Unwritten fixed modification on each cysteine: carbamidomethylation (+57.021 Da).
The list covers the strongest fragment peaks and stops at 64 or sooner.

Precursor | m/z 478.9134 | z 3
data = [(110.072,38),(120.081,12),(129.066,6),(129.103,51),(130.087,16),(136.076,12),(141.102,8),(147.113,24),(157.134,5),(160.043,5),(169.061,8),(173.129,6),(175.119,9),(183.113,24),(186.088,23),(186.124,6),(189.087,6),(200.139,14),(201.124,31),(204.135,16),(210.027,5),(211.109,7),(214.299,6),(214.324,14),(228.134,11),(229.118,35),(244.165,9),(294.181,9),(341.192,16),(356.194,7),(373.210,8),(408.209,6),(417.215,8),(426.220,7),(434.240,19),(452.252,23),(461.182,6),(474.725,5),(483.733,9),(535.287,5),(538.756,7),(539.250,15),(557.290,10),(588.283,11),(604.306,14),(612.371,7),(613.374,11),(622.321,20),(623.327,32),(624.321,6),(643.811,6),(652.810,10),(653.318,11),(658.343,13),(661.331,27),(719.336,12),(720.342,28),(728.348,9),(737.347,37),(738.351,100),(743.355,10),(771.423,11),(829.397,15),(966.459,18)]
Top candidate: INLQHTCQVHGK, near certain
Modifications: only the fixed ones
Chemical formula: C60H99N21O18S
Intensity explained: 36%
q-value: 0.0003
Stretches of unproven order: L3-Q4, C7-V9
Peak assignments: 110.072 is imm H; 129.103 is y1-H2O; 130.087 is y1-NH3; 147.113 is y1; 186.124 is y2-H2O; 200.139 is a2; 204.135 is y2; 211.109 is b2-NH3; 228.134 is b2; 341.192 is y3; 356.194 is internal-NLQ; 452.252 is b4-NH3; 474.725 is y8-H2O(2+); 483.733 is y8(2+); 538.756 is y9-H2O(2+); 604.306 is y10(2+); 652.810 is y11-NH3(2+); 653.318 is y11-NH3(2+)+i; 661.331 is y11(2+); 728.348 is y6; 829.397 is y7; 966.459 is y8
Likely co-fragmented peptide: GQITPSPEK (2+), giving 186.088 is b2; 373.210 is y3; 557.290 is y5; 658.343 is y6; 771.423 is y7

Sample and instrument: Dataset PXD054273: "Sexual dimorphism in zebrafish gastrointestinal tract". Sample species: Danio rerio. Sample conditions: material: gastrointestinal tract. The proteins had been digested by trypsin. Instrument and fragmentation method: Q Exactive HF, HCD.